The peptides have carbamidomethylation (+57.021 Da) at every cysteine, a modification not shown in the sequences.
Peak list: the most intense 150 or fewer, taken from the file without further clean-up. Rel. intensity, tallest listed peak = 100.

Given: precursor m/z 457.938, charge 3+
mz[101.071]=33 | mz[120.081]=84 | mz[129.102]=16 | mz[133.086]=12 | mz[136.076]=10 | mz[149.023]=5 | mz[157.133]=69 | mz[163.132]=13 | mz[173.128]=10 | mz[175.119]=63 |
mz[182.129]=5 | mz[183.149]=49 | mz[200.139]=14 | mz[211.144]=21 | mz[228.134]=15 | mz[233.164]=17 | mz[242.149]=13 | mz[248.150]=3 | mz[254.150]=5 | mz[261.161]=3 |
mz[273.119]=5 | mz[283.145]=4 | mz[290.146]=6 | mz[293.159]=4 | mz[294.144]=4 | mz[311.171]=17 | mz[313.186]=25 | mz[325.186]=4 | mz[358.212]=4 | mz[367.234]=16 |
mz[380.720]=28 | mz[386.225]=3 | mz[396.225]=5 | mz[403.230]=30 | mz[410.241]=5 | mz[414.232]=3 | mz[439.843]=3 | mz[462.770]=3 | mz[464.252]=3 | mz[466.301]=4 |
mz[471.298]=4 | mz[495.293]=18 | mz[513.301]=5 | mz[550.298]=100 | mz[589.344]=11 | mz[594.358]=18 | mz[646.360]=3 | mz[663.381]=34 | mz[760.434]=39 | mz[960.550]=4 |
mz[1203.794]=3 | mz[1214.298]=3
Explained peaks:
101.071 → Q immonium
120.081 → F immonium
157.133 → a2
175.119 → y1
183.149 → int. PL-CO
200.139 → int. QV-CO
211.144 → int. PL
228.134 → int. QV
233.164 → int. LF-CO
242.149 → int. LQ
261.161 → int. LF
273.119 → y2-NH3
290.146 → y2
313.186 → b3
358.212 → int. PLF
380.720 → y6^2
403.230 → y3
471.298 → int. PLFL
495.293 → b5-H2O
513.301 → b5
550.298 → y4
594.358 → b6-H2O
646.360 → y5-NH3
663.381 → y5
760.434 → y6
960.550 → y8
Top candidate: ALQVTVPLFLDR [near certain]
PTMs: none; Formula: C64H106N16O17; Backbone bonds with an ion: 9 of 11; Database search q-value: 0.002; From protein: BPI fold containing family B member 2 (BPIFB2, A0A452G941); Protein positions: 49-60; Precursor neutral mass: 1370.792 Da; Stretches of unproven order: A1-Q3

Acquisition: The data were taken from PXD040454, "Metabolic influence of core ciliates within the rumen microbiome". Species: Capra hircus. Genome-centric metaproteomics of rumen fluid from lactating cattle and goats fed a control diet or a diet supplemented with corn oil and wheat starch, to describe the metabolic niches of rumen protozoa (ciliates) relative to bacteria and their link to methane emission. This dataset holds goat rumen fluid metaproteomes. Recorded for this sample: material: rumen fluid. Proteins were cut into peptides with trypsin. The instrument in this experiment was Q Exactive HF.